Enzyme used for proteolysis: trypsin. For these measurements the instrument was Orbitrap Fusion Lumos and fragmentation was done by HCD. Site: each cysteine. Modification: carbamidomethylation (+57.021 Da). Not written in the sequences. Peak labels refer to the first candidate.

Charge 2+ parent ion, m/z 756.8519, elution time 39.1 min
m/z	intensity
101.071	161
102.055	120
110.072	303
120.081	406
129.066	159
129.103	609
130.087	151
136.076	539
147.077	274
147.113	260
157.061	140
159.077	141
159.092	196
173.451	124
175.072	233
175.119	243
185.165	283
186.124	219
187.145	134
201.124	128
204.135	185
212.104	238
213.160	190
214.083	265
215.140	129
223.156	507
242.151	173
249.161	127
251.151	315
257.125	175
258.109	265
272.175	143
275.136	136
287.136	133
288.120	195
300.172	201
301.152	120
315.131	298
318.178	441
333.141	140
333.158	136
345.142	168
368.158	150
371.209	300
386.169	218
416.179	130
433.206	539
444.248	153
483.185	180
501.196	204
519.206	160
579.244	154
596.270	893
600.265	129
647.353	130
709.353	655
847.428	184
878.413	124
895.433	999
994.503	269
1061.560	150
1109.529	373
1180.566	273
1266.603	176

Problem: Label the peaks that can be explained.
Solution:
mz,ion
147.113,y1
204.135,y2
318.178,y3
433.206,y4
596.270,y5
709.353,y6
895.433,y7
994.503,y8
1109.529,y9
1180.566,y10
175.072,b2
333.141,b4
519.206,b6
129.103,y1-H2O
130.087,y1-NH3
186.124,y2-H2O
301.152,y3-NH3
416.179,y4-NH3
579.244,y5-NH3
878.413,y7-NH3
157.061,b2-H2O
214.083,b3-H2O
315.131,b4-H2O
386.169,b5-H2O
501.196,b6-H2O
600.265,b7-H2O
147.077,a2
159.077,int GT
272.175,int WL-CO
288.120,int TAD
300.172,int WL
345.142,int GTAD
136.076,immonium Y
159.092,immonium W

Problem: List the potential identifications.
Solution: SSGTADVWLYDNGK - 99%

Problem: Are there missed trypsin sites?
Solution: Missed sites: 0.